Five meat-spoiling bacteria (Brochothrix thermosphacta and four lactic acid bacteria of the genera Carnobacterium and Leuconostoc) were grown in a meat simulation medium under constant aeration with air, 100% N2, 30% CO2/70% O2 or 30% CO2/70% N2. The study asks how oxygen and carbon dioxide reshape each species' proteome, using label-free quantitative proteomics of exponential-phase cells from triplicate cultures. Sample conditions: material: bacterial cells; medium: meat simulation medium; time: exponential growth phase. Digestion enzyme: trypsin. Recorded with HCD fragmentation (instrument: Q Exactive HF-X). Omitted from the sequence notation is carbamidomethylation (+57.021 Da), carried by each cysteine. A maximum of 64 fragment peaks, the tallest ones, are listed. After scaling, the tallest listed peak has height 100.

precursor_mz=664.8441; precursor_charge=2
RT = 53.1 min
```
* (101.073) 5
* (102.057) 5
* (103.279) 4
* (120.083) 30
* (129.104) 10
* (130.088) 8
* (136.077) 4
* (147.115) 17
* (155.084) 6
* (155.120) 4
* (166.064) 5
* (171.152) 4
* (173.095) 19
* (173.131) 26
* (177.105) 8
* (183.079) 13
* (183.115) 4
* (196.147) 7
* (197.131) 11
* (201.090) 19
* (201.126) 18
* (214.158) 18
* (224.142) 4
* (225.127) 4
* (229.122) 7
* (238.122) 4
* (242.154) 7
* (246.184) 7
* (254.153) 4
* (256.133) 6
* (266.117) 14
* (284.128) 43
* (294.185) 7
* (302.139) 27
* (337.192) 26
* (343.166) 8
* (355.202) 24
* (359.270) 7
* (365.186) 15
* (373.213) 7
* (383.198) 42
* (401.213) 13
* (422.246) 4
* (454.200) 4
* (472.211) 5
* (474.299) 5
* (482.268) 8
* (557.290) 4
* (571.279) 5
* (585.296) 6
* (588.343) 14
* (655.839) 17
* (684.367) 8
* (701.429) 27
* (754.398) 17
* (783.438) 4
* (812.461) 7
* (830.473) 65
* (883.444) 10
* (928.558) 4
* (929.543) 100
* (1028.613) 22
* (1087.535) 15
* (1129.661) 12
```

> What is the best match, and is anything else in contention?
1. QLGFEGFQQFK [99%]

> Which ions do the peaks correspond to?
147.115 y1 | 294.185 y2 | 422.246 y3 | 754.398 y6 | 883.444 y7 | 1087.535 y9 | 242.154 b2 | 129.104 y1-H2O | 130.088 y1-NH3 | 224.142 b2-H2O | 225.127 b2-NH3 | 101.073 a1 | 214.158 a2 | 655.839 prec-H2O++ | 102.057 imm. E | 120.083 imm. F
Probably co-isolated: EATVVELNDLVK [z=2] - 201.090 b2 | 246.184 y2 | 302.139 b3 | 359.270 y3 | 474.299 y4 | 588.343 y5 | 701.429 y6 | 830.473 y7 | 929.543 y8 | 1028.613 y9 | 1129.661 y10